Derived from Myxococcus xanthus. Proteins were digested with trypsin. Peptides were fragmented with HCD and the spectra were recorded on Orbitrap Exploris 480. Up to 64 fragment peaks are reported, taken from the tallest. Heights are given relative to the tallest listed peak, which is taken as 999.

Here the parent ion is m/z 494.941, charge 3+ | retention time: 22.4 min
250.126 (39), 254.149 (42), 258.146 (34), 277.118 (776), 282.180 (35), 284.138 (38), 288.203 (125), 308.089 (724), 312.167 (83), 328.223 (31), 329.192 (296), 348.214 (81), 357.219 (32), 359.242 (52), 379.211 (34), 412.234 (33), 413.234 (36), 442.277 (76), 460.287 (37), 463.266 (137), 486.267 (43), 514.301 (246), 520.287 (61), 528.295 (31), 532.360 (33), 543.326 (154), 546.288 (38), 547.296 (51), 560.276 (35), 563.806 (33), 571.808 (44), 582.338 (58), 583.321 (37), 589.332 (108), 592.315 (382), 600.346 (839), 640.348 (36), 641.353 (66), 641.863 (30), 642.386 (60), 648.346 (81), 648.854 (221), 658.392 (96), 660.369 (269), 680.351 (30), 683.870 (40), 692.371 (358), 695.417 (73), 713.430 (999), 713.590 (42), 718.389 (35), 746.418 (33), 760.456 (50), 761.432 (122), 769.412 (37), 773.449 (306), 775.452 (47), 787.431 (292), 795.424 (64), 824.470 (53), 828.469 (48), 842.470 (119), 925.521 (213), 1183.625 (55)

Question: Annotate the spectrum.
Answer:
- y2 +LR, 288.203
- y4 +PE, 514.301
- y5 +K, 642.386
- y6 +W, 828.469
- y7 +P, 925.521
- y7²⁺, 463.266
- y8²⁺ +N, 520.287
- y9²⁺ +S, 563.806
- y10 +G, 1183.625
- y10²⁺, 592.315
- y11²⁺ +I, 648.854
- y12²⁺ +S, 692.371
- b4, 357.219
- y11-NH3²⁺, 640.348
- y12-NH3²⁺, 683.870
- b3-H2O, 282.180
- internal SIG, 258.146
- internal PWK, 412.234

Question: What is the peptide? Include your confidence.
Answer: VSIGSNPWKPELR (confident)
Likely also present: FEIGTLPGR, 2+, precursor 495.27. Ions: b2 277.118, y3 329.192, y4 442.277, y5 543.326, y6 600.346, y7 713.430, y8 842.470